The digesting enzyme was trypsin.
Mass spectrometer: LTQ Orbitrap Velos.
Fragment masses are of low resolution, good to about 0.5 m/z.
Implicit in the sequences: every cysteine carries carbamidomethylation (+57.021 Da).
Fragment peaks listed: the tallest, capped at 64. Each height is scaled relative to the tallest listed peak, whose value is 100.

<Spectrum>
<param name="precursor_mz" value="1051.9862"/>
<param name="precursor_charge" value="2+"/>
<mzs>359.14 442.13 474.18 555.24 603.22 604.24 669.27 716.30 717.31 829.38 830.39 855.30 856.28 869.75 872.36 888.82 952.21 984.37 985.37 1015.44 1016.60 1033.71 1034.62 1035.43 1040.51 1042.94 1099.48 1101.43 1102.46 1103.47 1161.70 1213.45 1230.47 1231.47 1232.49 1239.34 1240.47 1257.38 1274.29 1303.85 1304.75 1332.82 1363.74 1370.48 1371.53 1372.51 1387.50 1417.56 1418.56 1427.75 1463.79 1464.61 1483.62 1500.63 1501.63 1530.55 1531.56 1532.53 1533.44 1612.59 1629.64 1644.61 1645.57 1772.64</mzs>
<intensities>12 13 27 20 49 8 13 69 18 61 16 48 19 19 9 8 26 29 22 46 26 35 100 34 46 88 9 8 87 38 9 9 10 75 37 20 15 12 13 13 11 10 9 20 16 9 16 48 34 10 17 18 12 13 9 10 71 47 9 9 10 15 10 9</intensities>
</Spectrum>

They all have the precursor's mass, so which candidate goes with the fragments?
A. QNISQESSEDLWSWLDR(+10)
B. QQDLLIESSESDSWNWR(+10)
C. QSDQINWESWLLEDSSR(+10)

It is C, QSDQINWESWLLEDSSR(+10). b and y ions matched in the spectrum: 6 for A, 1 for B and 17 for C.

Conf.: 99%
Peak labels: {"y3": 359.14, "b4-NH3": 442.13, "y4": 474.18, "b5-NH3": 555.24, "y5": 603.22, "y5 iso1": 604.24, "b6-NH3": 669.27, "y6": 716.30, "y6 iso1": 717.31, "y7": 829.38, "y7 iso1": 830.39, "b7-NH3": 855.30, "b7-NH3 iso1": 856.28, "b7": 872.36, "b8-NH3": 984.37, "b8-NH3 iso1": 985.37, "y8": 1015.44, "y8 iso1": 1016.60, "precursor-H2O++": 1042.94, "y9": 1102.46, "y9 iso1": 1103.47, "y10-H2O": 1213.45, "y10": 1231.47, "y10 iso1": 1232.49, "b10-NH3": 1257.38, "b11-NH3": 1370.48, "b11-NH3 iso1": 1371.53, "b11": 1387.50, "y11": 1417.56, "y11 iso1": 1418.56, "b12-NH3": 1483.62, "b12": 1500.63, "b12 iso1": 1501.63, "y12": 1531.56, "y12 iso1": 1532.53, "b13-NH3": 1612.59, "b13": 1629.64, "y13": 1644.61, "y13 iso1": 1645.57}